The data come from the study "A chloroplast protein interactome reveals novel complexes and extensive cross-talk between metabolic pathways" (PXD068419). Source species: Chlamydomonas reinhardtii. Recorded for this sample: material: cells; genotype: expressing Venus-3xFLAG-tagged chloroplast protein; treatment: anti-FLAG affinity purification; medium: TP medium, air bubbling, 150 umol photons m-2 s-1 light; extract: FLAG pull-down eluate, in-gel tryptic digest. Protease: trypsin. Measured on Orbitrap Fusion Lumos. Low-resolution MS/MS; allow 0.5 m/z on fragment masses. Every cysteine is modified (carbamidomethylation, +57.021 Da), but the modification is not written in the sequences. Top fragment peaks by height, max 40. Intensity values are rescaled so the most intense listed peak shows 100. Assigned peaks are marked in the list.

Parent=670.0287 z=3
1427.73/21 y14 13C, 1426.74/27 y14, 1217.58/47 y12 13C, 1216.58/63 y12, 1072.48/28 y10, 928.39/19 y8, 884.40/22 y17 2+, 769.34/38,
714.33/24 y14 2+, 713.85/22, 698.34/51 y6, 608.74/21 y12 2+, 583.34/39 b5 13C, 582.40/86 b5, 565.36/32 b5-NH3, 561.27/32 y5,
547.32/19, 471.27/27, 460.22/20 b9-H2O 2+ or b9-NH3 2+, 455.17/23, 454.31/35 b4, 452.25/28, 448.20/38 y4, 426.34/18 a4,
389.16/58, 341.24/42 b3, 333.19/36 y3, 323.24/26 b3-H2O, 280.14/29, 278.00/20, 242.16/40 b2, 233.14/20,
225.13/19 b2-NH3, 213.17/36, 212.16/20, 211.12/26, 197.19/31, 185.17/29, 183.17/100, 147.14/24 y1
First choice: KLVLQPIGSGSTEHLDGEK, confident
Monoisotopic mass: 2007.0637 Da
Error: +0.3 ppm
Share of listed intensity explained: 61%
Bond coverage: 12 of 18
Species: Chlamydomonas reinhardtii
Precursor neutral mass: 2007.064 Da
Cleavage: one end was not made by the enzyme